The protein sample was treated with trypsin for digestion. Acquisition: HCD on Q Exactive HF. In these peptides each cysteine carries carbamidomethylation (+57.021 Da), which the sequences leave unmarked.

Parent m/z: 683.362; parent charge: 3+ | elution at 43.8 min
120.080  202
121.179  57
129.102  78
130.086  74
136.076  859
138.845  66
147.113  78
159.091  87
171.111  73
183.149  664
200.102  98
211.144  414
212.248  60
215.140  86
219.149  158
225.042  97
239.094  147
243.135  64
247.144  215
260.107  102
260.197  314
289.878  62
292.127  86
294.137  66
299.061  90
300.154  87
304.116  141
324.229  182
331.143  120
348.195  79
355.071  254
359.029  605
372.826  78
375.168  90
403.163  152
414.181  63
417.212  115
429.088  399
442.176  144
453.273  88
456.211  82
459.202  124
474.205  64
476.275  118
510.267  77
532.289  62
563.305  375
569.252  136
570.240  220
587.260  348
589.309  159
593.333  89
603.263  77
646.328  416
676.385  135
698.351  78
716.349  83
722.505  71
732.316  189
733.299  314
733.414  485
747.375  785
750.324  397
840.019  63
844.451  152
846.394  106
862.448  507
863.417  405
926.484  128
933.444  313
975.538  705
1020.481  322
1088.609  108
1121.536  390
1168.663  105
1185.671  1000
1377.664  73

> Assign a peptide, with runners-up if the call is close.
QAMQQYIPILEGISTDLK
Certainty: 99%

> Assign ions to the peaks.
mz,ion
1185.671,y11
136.076,imm Y
975.538,y9
183.149,int IP-CO
862.448,y8
733.414,y7
211.144,int IP
863.417,b7
750.324,b6
563.305,y5
587.260,b5
260.197,y2
733.299,b6-NH3
570.240,b5-NH3
732.316,b6-H2O
324.229,int IPI
844.451,y8-H2O
442.176,b4-NH3
304.116,int STD
569.252,b5-H2O
676.385,y6
459.202,b4
331.143,b3
476.275,y4
1088.609,y10
846.394,b7-NH3
1168.663,y11-NH3
260.107,int MQ
200.102,b2
593.333,y11++
453.273,int PILE
300.154,int LEG
215.140,int LE-CO
292.127,int QY
147.113,y1
129.102,y1-H2O
130.086,y1-NH3
243.135,int LE

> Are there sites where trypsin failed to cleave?
Zero missed sites.

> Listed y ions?
y1, y2, y4, y5, y6, y7, y8, y9, y10 and y11.

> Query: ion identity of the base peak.
For m/z 1185.671, the assignment is y11: the last 11 residues (PILEGISTDLK), charge 1+.

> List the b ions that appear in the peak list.
b2, b3, b4, b5, b6 and b7.